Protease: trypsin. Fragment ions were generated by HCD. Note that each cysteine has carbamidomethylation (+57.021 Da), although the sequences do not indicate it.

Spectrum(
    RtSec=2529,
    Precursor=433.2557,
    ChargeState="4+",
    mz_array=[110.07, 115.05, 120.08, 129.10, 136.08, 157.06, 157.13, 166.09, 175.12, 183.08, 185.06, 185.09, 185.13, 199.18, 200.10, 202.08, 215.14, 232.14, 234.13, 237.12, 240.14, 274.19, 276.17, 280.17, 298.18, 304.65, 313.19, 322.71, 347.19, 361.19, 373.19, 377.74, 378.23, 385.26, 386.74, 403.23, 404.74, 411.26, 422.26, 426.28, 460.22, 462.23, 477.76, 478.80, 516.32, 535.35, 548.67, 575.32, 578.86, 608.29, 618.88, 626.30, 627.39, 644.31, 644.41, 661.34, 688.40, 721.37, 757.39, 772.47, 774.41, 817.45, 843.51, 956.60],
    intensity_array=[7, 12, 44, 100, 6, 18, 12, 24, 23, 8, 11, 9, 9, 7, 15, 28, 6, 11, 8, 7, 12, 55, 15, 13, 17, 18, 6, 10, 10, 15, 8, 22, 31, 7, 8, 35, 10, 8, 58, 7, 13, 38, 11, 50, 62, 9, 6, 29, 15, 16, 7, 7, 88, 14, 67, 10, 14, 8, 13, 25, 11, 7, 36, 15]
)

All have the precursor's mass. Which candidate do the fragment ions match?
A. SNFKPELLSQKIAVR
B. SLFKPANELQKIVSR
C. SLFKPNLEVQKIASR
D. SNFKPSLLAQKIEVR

D

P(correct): 0.99
Fragment matches: y11++ (627.39), y5 (644.41), y4 (516.32), y7++ (422.26), y2 (274.19), y8++ (478.80), immonium F (120.08), y7 (843.51), y3 (403.23), y6-NH3++ (378.23), b2 (202.08), y6 (772.47), y1 (175.12), y6-H2O++ (377.74), int. PSL (298.18), y10++ (578.86), int. FK (276.17), int. AQ (200.10), y8 (956.60), b6-NH3 (644.31), b4-NH3 (460.22), b7-NH3 (757.39), int. PSL-H2O (280.17), int. LA-CO (157.13), b7 (774.41), b2-NH3 (185.06), b6 (661.34), y5++ (322.71), int. PS (185.09), int. LA (185.13), y6++ (386.74), int. PSLL (411.26), int. KPSL (426.28), int. KPS (313.19)